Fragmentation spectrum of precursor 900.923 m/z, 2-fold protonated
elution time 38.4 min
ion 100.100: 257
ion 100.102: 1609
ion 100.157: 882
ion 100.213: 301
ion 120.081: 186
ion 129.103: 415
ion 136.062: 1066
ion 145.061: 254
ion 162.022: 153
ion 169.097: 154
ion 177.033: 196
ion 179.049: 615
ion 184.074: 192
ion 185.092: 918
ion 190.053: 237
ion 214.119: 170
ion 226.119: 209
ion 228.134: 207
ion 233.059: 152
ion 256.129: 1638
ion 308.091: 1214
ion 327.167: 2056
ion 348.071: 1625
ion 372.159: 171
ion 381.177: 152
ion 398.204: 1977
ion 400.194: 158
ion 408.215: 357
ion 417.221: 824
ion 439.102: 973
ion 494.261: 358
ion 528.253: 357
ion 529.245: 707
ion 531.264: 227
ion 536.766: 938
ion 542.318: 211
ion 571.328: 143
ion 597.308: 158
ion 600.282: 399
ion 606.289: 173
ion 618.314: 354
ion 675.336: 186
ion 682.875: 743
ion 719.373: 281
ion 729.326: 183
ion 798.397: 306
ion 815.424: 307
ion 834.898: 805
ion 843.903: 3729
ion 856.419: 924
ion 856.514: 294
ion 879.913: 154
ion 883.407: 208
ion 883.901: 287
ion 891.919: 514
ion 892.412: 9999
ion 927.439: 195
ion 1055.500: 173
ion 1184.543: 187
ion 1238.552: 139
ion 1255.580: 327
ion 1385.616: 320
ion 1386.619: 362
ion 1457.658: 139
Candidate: [Acetyl]-AAAAAMAEQEGARNGARN
Conf.: 99%
Could also be: n/a
Calculated mass: 1799.8333 Da | Bonds covered: 11 of 17 | Protein match: Golgi to ER traffic protein 4 homolog (Get4, Q9D1H7) | Protein positions: 2-19
Interpreted peaks: 417.221 (y4), 531.264 (y5), 815.424 (y8), 536.766 (y10^2), 185.092 (b2), 256.129 (b3), 327.167 (b4), 398.204 (b5), 529.245 (b6), 600.282 (b7), 729.326 (b8), 834.898 (b17^2), 400.194 (y4-NH3), 798.397 (y8-NH3), 927.439 (y9-NH3), 1055.500 (y10-NH3), 528.253 (y10-NH3^2), 1184.543 (y11-NH3), 1255.580 (y12-NH3), 1386.619 (y13-NH3), 1457.658 (y14-NH3), 228.134 (a3), 891.919 (p-H2O^2), 892.412 (p-NH3^2), 214.119 (internal-AAA)

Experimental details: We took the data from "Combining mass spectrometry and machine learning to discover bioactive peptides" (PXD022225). The sample was taken from Mus musculus. Enzyme field: none; sample not digested. The spectra were recorded with HCD fragmentation.